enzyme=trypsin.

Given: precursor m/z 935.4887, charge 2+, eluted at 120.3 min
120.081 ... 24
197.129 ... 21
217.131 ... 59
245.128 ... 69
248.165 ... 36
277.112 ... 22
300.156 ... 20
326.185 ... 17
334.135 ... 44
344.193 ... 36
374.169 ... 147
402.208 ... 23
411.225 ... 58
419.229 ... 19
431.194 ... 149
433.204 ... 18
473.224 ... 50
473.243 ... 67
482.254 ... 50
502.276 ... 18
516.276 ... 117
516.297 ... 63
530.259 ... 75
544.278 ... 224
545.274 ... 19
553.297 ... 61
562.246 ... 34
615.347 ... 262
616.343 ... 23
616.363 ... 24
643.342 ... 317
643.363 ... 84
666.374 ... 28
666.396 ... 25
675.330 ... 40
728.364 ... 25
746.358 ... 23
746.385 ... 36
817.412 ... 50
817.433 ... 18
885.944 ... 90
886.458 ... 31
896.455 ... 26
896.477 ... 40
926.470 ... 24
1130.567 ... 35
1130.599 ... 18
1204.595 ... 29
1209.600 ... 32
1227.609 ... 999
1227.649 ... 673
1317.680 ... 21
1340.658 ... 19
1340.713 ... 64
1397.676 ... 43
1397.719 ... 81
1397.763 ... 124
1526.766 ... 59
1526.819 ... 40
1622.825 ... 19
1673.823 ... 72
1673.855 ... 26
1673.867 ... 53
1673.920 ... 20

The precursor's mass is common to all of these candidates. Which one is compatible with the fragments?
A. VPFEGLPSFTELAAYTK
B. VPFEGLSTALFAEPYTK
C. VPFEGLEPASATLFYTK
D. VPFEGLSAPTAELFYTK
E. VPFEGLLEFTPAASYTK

The answer is VPFEGLPSFTELAAYTK, option A. Looking at matched b and y ions, we get 20 for A, 13 for B, 13 for C, 13 for D and 13 for E.

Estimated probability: 99%
Annotation: imm. F 120.081 | b2+ 197.129 | int PF-CO 217.131 | int PF 245.128 | int EGL 300.156 | b3-H2O+ 326.185 | b3+ 344.193 | int PFE 374.169 | y3+ 411.225 | int LAAY 419.229 | int PFEG 431.194 | int PSFT 433.204 | b4+ 473.243 | y4+ 482.254 | b5+ 530.259 | int PFEGL 544.278 | y5+ 553.297 | int PSFTE 562.246 | a6+ 615.347 | b6+ 643.342 | y6+ 666.374 | int PSFTEL 675.330 | y16++ 885.944 | y8+ 896.477 | parent-H2O++ 926.470 | y10+ 1130.567 | b11+ 1204.595 | y11-H2O+ 1209.600 | y11+ 1227.609 | b12+ 1317.680 | y12+ 1340.713 | y13+ 1397.719 | y14+ 1526.766 | b15+ 1622.825 | y15+ 1673.855